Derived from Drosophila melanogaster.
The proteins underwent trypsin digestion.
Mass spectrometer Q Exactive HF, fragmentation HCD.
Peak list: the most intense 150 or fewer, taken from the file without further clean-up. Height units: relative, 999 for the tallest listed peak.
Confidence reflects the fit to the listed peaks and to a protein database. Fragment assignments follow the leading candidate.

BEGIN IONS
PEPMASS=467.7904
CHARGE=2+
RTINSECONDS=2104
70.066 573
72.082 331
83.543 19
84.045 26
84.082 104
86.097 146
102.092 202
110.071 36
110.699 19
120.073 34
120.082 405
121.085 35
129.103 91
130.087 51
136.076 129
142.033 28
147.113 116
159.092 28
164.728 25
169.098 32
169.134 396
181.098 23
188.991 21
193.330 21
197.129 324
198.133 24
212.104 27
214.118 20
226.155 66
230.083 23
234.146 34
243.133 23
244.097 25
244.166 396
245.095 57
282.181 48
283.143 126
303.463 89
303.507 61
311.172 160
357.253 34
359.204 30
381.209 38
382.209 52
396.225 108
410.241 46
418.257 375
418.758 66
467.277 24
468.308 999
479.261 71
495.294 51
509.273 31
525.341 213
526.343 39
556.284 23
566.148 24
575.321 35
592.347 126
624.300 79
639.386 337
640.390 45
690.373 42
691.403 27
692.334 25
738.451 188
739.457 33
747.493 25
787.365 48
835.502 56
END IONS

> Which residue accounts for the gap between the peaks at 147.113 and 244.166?
Delta = 97.053; match: proline (P) (residue mass 97.053).

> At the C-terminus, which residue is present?
Lysine, K.

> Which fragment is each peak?
147.113 = y1; 244.166 = y2; 357.253 = y3; 525.341 = y5; 639.386 = y6; 738.451 = y7; 835.502 = y8; 418.257 = y8²⁺; 197.129 = b2; 410.241 = b4; 129.103 = y1-H2O; 130.087 = y1-NH3; 226.155 = y2-H2O; 169.134 = a2; 169.098 = int PA; 212.104 = int NP; 214.118 = int VN; 282.181 = int PAL; 283.143 = int NPA; 311.172 = int PVN; 382.209 = int VNPA; 396.225 = int NPAL; 479.261 = int PVNPA; 592.347 = int PVNPAL; 70.066 = immonium P; 72.082 = immonium V; 84.082 = immonium K-NH3; 86.097 = immonium L/I; 198.133 = b2 13C; 418.758 = y8²⁺ 13C; 526.343 = y5 13C; 640.390 = y6 13C; 739.457 = y7 13C

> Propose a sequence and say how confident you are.
VPVNPALPK, probability 0.99

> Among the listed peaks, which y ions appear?
y1, y2, y3, y5, y6, y7 and y8.